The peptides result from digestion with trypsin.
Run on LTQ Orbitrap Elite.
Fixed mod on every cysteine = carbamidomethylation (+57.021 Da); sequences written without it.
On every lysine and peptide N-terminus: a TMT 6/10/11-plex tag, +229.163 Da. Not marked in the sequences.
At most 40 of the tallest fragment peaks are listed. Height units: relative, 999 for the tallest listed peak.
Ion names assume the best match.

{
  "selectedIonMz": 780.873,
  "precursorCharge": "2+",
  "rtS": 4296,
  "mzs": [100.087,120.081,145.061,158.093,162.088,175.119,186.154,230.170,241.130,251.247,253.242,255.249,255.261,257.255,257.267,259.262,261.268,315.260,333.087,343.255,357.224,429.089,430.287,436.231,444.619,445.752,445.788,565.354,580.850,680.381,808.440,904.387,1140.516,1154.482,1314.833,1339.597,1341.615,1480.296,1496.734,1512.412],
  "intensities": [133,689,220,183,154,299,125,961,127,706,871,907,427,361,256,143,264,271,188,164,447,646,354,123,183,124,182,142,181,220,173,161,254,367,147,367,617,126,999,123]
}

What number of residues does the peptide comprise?
Its length is 11 residues.

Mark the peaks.
y_1 +R	175.119
b_1 +I	343.255
b_2 +S	430.287
b_4 +YS	680.381
b_5 +Q	808.440
b_8 +CGD	1140.516
y_1-NH3	158.093
y_3-CH4SO	357.224
y_10-CH4SO	1154.482
a_1	315.260
a_3	565.354
cleaved tag	230.170

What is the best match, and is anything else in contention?
ISYSQCGDVM(ox)R
Estimated probability: 99%

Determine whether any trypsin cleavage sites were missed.
No, none.

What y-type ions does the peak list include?
y1.

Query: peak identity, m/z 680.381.
mz=680.381; ion=b_4; description=the first 4 residues (ISYS), charge 1+